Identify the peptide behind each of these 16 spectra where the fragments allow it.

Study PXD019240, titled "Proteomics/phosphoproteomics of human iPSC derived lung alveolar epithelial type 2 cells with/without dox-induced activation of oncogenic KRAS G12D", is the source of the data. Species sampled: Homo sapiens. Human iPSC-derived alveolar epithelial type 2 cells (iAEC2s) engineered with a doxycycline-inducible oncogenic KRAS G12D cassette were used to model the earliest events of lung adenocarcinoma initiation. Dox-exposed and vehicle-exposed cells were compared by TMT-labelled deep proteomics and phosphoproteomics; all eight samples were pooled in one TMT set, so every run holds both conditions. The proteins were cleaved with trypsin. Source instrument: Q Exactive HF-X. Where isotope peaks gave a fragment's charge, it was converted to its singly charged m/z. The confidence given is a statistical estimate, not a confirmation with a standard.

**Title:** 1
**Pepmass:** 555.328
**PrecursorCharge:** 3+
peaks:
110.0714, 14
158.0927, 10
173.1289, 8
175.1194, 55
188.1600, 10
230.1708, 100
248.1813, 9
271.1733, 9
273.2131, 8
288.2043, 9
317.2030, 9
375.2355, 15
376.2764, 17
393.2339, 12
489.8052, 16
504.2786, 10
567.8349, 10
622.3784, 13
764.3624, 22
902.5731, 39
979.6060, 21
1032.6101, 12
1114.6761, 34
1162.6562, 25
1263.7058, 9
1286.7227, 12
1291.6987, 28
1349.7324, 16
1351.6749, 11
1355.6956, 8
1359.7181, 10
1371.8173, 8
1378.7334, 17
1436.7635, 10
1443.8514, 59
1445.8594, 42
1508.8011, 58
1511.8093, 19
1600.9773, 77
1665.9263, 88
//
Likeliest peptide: QK[TMT6plex]SHLVDPEILR
How sure: 0.60
Lower-ranked matches: [TMT6plex]-YIK[TMT6plex]DYM[Oxidation]K[TMT6plex] (0.10); other (0.30)
More than one sequence is compatible with the scan.
Fragment ions for the first candidate:
y1: 175.1194
y2: 288.2043
b8^2: 567.8349
b9: 1263.7058
y1-NH3: 158.0927
y2-NH3: 271.1733
imm. H: 110.0714
tag ion: 230.1708

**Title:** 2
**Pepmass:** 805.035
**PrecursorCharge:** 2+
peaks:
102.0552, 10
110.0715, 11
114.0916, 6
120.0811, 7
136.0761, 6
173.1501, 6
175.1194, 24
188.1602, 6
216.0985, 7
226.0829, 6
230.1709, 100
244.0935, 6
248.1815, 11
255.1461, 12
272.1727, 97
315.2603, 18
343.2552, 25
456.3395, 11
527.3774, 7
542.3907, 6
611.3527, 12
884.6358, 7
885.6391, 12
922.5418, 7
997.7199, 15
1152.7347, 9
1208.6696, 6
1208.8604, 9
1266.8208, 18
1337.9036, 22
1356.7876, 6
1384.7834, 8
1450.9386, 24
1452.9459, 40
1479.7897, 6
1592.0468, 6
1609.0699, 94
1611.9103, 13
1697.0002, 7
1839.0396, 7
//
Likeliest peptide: [TMT6plex]-ILAK[TMT6plex]LPIEPR as its M+1 isotope
How sure: 0.99
Cleavages seen: 7 of 9
From protein: ATP-dependent RNA helicase A (DHX9, Q08211)
Fragment ions:
y1: 175.1194
y2: 272.1727
y5: 611.3527
y8: 1152.7347
b1: 343.2552
b2: 456.3395
b3: 527.3774
b4: 884.6358
b5: 997.7199
y2-NH3: 255.1461
a1: 315.2603
internal-LAK[TMT6plex]: 542.3907
imm. E: 102.0552
tag ion: 230.1709
b4 iso1: 885.6391

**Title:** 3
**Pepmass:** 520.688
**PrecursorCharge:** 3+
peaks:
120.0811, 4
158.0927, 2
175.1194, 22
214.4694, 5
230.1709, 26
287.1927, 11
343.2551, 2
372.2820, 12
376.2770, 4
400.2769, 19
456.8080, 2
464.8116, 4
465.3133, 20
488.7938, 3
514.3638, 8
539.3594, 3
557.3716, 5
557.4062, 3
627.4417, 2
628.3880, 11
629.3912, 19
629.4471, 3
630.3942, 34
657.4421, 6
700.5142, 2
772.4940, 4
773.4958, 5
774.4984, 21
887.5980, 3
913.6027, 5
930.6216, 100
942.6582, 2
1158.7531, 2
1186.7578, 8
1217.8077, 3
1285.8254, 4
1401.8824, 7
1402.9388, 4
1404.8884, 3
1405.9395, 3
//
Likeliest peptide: unidentified

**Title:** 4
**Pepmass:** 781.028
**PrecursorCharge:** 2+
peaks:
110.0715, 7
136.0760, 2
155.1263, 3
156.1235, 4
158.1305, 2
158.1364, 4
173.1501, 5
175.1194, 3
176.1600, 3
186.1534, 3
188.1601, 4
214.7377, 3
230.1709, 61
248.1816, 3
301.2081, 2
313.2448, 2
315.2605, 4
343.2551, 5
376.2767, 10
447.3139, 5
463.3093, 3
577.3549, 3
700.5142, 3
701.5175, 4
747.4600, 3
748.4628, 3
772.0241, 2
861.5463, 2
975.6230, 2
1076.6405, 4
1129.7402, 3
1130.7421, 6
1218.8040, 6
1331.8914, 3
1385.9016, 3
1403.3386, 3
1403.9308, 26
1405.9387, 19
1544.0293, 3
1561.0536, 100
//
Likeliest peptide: [TMT6plex]-IK[TMT6plex]IGLNSK[TMT6plex] as its M+1 isotope
How sure: 0.70
Lower-ranked matches: [TMT6plex]-LK[TMT6plex]LMLQK[TMT6plex] (0.15); other (0.15)
More than one sequence is compatible with the scan.
Fragment ions for the first candidate:
y1: 376.2767
y2: 463.3093
y3: 577.3549
y5: 747.4600
b1: 343.2551
b2: 700.5142
a1: 315.2605
tag ion: 230.1709
b2 iso1: 701.5175
y5 iso1: 748.4628

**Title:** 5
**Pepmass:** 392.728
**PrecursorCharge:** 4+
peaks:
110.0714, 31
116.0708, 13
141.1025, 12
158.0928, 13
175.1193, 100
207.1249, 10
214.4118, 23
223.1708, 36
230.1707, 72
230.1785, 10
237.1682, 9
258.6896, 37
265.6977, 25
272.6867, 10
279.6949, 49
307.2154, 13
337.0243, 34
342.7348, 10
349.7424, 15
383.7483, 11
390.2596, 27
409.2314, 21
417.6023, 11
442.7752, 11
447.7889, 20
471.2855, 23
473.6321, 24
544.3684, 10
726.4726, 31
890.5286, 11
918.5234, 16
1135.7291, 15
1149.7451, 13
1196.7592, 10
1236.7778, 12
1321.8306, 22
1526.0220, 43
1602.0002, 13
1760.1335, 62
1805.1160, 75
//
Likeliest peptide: [TMT6plex]-NC[Carbamidomethyl]GK[TMT6plex]PGHLAR
How sure: 0.40
Lower-ranked matches: other (0.60)
Fragment ions:
y1: 175.1193
b4: 918.5234
y1-NH3: 158.0928
a4: 890.5286
imm. H: 110.0714
tag ion: 230.1707

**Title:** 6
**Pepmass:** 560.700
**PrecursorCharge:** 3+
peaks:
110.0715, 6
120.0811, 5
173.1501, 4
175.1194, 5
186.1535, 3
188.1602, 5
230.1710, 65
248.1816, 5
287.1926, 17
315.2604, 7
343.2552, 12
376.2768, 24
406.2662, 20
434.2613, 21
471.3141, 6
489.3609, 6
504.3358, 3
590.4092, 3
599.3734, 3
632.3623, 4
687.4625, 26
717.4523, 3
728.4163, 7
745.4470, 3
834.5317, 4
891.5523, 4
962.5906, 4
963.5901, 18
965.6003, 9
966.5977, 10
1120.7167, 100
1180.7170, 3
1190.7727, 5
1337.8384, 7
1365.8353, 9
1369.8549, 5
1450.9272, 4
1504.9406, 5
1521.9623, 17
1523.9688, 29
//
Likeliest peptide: [TMT6plex]-LFSLK[TMT6plex]QQK[TMT6plex] as its M+1 isotope
How sure: 0.50
Lower-ranked matches: [TMT6plex]-LFALK[TMT6plex]C[Carbamidomethyl]IK[TMT6plex] (0.25); other (0.25)
More than one sequence is compatible with the scan.
Fragment ions for the first candidate:
y1: 376.2768
y2: 504.3358
b1: 343.2552
a1: 315.2604
imm. F: 120.0811
tag ion: 230.1710

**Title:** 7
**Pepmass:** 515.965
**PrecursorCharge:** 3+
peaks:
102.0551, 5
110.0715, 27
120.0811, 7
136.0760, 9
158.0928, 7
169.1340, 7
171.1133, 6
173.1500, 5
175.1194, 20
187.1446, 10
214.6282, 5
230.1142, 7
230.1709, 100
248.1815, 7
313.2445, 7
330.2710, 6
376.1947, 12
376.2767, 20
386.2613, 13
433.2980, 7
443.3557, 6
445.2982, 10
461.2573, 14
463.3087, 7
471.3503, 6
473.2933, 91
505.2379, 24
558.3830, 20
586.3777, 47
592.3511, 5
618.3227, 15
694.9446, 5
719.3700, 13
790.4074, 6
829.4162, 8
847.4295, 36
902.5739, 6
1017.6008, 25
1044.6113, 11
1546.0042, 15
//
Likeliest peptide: DK[TMT6plex]ILGATIENSR
How sure: 0.99
Cleavages seen: 9 of 11
From protein: Keratin, type I cytoskeletal 19 (KRT19, P08727)
Fragment ions:
y1: 175.1194
y3: 376.1947
y4: 505.2379
y5: 618.3227
y6: 719.3700
y7: 790.4074
y8: 847.4295
b2: 473.2933
b3: 586.3777
y1-NH3: 158.0928
y8-H2O: 829.4162
a2: 445.2982
a3: 558.3830
internal-LG: 171.1133
internal-GAT: 230.1142
internal-K[TMT6plex]I-CO: 443.3557
internal-K[TMT6plex]I: 471.3503
imm. E: 102.0551
tag ion: 230.1709

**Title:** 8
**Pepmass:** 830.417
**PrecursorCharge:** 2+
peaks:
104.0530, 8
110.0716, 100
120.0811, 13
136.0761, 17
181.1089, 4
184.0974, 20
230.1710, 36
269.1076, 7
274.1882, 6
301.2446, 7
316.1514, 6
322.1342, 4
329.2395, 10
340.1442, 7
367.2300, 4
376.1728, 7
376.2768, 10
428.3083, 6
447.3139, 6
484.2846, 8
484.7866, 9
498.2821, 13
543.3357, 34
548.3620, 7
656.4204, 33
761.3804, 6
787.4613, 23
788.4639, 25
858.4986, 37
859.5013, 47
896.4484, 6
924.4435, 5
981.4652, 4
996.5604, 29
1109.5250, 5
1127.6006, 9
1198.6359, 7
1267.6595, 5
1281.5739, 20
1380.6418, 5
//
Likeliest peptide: [TMT6plex]-VVDLMAHMASK[Succinyl]E
How sure: 0.90
Cleavages seen: 8 of 11
From protein: Glyceraldehyde-3-phosphate dehydrogenase (GAPDH, P04406)
Fragment ions:
y2: 376.1728
b1: 329.2395
b2: 428.3083
b3: 543.3357
b4: 656.4204
b5: 787.4613
b6: 858.4986
b7^2: 498.2821
a1: 301.2446
internal-HM: 269.1076
internal-SK[Succinyl]: 316.1514
internal-MAH: 340.1442
imm. M: 104.0530
imm. H: 110.0716
tag ion: 230.1710

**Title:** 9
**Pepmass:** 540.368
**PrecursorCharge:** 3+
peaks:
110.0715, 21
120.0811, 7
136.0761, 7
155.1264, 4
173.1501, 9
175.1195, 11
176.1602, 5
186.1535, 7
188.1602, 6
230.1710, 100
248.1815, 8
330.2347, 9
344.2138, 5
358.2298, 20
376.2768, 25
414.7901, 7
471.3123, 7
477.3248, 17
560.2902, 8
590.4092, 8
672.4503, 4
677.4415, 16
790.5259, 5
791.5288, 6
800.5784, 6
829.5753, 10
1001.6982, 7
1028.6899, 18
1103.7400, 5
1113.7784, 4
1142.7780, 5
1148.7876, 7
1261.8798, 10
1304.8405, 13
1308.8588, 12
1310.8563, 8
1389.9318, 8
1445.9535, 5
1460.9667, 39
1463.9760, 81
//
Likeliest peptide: [TMT6plex]-QLK[TMT6plex]LSITK[TMT6plex] as its M+1 isotope
How sure: 0.99
Cleavages seen: 7 of 7
From protein: Anamorsin (CIAPIN1, Q6FI81)
Fragment ions:
y1: 376.2768
y2: 477.3248
y3: 590.4092
y4: 677.4415
y5: 790.5259
b1: 358.2298
b2: 471.3123
b3^2: 414.7901
b5: 1028.6899
a1: 330.2347
a3: 800.5784
tag ion: 230.1710
y5 iso1: 791.5288

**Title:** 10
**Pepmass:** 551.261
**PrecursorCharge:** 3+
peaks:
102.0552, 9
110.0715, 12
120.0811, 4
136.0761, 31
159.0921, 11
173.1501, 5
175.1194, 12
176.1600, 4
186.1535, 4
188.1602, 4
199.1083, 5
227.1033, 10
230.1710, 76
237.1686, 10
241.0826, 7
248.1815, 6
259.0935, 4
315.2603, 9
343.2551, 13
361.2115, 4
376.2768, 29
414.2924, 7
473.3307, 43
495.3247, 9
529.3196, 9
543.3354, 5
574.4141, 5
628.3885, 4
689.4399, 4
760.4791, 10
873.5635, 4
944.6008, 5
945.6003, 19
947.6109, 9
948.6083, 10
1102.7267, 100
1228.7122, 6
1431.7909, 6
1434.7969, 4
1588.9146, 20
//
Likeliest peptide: EEEWDPEYTPK[TMT6plex]
How sure: 0.50
Lower-ranked matches: other (0.50)
Fragment ions:
y1: 376.2768
y2: 473.3307
y2^2: 237.1686
b2: 259.0935
b2-H2O: 241.0826
a1: 102.0552
imm. Y: 136.0761
imm. W: 159.0921
tag ion: 230.1710

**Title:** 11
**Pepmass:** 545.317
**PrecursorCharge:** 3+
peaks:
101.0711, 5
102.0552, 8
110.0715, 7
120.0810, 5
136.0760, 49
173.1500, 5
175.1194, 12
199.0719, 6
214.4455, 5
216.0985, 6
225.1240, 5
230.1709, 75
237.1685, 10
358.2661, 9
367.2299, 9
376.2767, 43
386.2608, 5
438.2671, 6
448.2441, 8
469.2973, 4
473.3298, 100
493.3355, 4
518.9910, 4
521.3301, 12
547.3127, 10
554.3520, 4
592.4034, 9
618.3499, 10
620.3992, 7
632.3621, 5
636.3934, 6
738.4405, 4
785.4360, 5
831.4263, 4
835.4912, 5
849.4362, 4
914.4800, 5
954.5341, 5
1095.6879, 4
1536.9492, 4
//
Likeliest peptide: K[TMT6plex]YVSQYYPK[TMT6plex]
How sure: 0.65
Lower-ranked matches: [TMT6plex]-KYVSQYYPK[TMT6plex] (0.20)
Too few site-determining ions to place the modification firmly.
From protein: Heterochromatin protein 1-binding protein 3 (HP1BP3, Q5SSJ5)
Fragment ions for the first candidate:
y1: 376.2767
y2: 473.3298
y2^2: 237.1685
y3: 636.3934
b2: 521.3301
b3: 620.3992
b5: 835.4912
y1-H2O: 358.2661
a2: 493.3355
a3: 592.4034
internal-SQ: 216.0985
imm. Q: 101.0711
imm. Y: 136.0760
tag ion: 230.1709

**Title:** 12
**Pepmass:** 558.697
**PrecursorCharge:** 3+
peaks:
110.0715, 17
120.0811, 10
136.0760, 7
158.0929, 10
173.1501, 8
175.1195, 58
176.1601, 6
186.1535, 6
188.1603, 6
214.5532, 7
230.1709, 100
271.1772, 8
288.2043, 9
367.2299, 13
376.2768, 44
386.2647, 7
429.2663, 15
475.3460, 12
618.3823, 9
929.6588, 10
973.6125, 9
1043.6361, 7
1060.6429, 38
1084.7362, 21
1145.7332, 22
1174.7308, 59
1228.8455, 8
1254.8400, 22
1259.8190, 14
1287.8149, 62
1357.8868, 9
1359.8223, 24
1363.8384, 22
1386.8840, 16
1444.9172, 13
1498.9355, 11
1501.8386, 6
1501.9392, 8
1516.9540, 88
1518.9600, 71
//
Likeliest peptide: [TMT6plex]-SEGK[TMT6plex]LSLLVLR as its M+1 isotope
How sure: 0.75
Lower-ranked matches: other (0.25)
Fragment ions:
y1: 175.1195
y2: 288.2043
b5: 973.6125
b6: 1060.6429
y1-NH3: 158.0929
y2-NH3: 271.1772
tag ion: 230.1709

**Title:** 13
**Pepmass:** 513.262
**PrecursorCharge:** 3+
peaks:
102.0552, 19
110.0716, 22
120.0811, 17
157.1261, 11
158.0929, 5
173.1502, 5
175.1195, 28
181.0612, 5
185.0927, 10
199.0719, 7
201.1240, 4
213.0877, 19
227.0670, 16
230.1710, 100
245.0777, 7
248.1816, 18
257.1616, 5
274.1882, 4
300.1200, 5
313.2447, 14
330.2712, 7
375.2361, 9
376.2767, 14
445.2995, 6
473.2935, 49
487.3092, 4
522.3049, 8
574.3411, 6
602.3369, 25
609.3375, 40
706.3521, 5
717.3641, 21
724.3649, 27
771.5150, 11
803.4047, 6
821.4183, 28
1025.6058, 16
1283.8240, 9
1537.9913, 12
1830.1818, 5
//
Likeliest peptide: DK[TMT6plex]EDPDSFTVR
How sure: 0.99
Cleavages seen: 9 of 10
From protein: 1-phosphatidylinositol 4,5-bisphosphate phosphodiesterase eta-1 (PLCH1, Q4KWH8)
Fragment ions:
y1: 175.1195
y2: 274.1882
y3: 375.2361
y4: 522.3049
y5: 609.3375
y6: 724.3649
y7: 821.4183
b2: 473.2935
b3: 602.3369
b4: 717.3641
y1-NH3: 158.0929
y2-NH3: 257.1616
y6-H2O: 706.3521
y7-H2O: 803.4047
a2: 445.2995
a3: 574.3411
internal-DP-CO: 185.0927
internal-TV: 201.1240
internal-DP: 213.0877
internal-ED-H2O: 227.0670
internal-ED: 245.0777
internal-PDS: 300.1200
internal-K[TMT6plex]E: 487.3092
imm. E: 102.0552
imm. F: 120.0811
tag ion: 230.1710

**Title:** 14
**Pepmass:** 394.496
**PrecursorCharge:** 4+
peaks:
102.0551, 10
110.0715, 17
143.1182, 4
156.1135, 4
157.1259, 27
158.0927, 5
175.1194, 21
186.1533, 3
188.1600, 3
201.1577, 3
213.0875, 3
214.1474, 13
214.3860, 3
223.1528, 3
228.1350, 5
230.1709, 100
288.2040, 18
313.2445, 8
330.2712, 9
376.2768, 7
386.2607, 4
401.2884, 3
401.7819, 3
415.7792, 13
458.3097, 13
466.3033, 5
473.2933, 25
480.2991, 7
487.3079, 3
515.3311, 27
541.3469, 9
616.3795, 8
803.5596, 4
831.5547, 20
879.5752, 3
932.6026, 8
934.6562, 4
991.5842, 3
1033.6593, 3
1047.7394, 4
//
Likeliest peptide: K[TMT6plex]DK[TMT6plex]ETGGILR
How sure: 0.70
Lower-ranked matches: [TMT6plex]-KDK[TMT6plex]ETGGILR (0.30)
Too few site-determining ions to place the modification firmly.
From protein: Structural maintenance of chromosomes protein 2 (SMC2, O95347)
Fragment ions for the first candidate:
y1: 175.1194
y2: 288.2040
y3: 401.2884
y4: 458.3097
y5: 515.3311
y6: 616.3795
b2: 473.2933
b3^2: 415.7792
b4^2: 480.2991
y1-NH3: 158.0927
a1: 330.2712
internal-GGI: 228.1350
imm. E: 102.0551
tag ion: 230.1709

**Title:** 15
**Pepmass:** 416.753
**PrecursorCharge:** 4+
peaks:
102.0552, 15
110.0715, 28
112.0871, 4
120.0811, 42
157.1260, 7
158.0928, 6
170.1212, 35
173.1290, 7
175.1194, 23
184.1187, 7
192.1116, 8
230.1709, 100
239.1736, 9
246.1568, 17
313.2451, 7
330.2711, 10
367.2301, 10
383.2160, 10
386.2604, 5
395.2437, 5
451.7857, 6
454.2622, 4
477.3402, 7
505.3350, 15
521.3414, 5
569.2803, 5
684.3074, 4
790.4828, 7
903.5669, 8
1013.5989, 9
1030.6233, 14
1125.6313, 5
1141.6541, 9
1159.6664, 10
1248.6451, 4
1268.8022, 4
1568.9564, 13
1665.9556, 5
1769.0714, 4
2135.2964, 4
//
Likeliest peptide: K[TMT6plex]FEQLK[TMT6plex]QER
How sure: 0.75
Lower-ranked matches: [TMT6plex]-KFEQLK[TMT6plex]QER (0.20)
Too few site-determining ions to place the modification firmly.
From protein: Polyadenylate-binding protein 4 (PABPC4, Q13310)
Fragment ions for the first candidate:
y1: 175.1194
y4^2: 395.2437
y5^2: 451.7857
y6: 1030.6233
y7: 1159.6664
b2: 505.3350
y1-NH3: 158.0928
y6-NH3: 1013.5989
y7-H2O: 1141.6541
a1: 330.2711
a2: 477.3402
imm. E: 102.0552
imm. R-NH3: 112.0871
imm. F: 120.0811
tag ion: 230.1709

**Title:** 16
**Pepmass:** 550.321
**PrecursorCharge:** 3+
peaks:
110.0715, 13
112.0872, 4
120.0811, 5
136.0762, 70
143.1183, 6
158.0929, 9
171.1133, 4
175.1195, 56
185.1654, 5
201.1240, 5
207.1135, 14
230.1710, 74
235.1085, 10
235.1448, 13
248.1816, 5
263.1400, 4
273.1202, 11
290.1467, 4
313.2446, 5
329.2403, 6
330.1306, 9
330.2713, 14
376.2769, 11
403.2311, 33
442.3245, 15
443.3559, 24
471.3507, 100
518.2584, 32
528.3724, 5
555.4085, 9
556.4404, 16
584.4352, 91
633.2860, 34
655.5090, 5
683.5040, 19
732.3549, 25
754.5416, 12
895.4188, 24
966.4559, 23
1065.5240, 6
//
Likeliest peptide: K[TMT6plex]LIVAYVDDLDR
How sure: 0.80
Lower-ranked matches: [TMT6plex]-KLIVAYVDDLDR (0.15)
Too few site-determining ions to place the modification firmly.
From protein: Transcription elongation regulator 1 (TCERG1, O14776)
Fragment ions for the first candidate:
y1: 175.1195
y2: 290.1467
y3: 403.2311
y4: 518.2584
y5: 633.2860
y6: 732.3549
y7: 895.4188
y8: 966.4559
y9: 1065.5240
b2: 471.3507
b3: 584.4352
b4: 683.5040
b5: 754.5416
y1-NH3: 158.0929
y2-NH3: 273.1202
a1: 330.2713
a2: 443.3559
a3: 556.4404
a4: 655.5090
internal-VA-CO: 143.1183
internal-VA: 171.1133
internal-AY-CO: 207.1135
internal-AY: 235.1085
internal-YV-CO: 235.1448
internal-YV: 263.1400
internal-VDD: 330.1306
imm. R-NH3: 112.0872
imm. Y: 136.0762
tag ion: 230.1710